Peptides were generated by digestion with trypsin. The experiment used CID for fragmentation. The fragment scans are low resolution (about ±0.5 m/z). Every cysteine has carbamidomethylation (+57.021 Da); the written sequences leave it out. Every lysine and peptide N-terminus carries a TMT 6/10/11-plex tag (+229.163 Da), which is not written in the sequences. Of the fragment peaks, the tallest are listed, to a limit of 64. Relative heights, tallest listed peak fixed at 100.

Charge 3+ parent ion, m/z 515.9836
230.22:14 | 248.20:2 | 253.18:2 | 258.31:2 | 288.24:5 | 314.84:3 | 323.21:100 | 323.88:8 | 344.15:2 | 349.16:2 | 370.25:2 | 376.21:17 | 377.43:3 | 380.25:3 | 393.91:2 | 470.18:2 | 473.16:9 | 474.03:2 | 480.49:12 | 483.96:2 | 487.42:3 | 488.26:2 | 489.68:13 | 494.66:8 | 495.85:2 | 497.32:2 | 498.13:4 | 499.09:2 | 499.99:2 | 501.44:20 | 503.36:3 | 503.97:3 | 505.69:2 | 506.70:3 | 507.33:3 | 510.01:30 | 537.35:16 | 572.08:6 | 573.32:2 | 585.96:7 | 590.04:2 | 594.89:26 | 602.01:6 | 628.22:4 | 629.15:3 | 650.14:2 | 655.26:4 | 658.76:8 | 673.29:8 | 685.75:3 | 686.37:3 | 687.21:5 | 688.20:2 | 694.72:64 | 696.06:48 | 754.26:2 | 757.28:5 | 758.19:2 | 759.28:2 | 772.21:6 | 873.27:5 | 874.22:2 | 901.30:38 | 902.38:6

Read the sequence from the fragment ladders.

The precursor ion at m/z 515.9836 carries charge 3+, so its neutral mass is 1544.929 Da.

The b-ion series, read from the N-terminus, with a start of 1.007 (one proton):
b1 344.15: +343.14 = N with the terminal +229.16
b2 473.16: +129.01 = E
b3 572.08: +98.92 = V
b4 673.29: +101.21 = T
b5 772.21: +98.92 = V
b6 901.30: +129.09 = E
MH+ - H2O - last b ion: 626.63 = an unread stretch

Putting the steps together: NEVTVE<gap 626.63>. This is not a full sequence.

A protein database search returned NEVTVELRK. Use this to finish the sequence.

- LRK(tmt): calculated 626.443, observed 626.63
Peptide mass: 1544.929 Da (calculated).

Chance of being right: 99%
Labelled peaks: 376.21 y1 +K, 323.21 y3²⁺ +LR, 537.35 y7²⁺, 344.15 b1 +N, 473.16 b2 +E, 572.08 b3 +V, 673.29 b4 +T, 772.21 b5 +V, 901.30 b6 +E, 585.96 b8²⁺ +LR, 510.01 p-H2O³⁺, 474.03 b2 iso1, 902.38 b6 iso1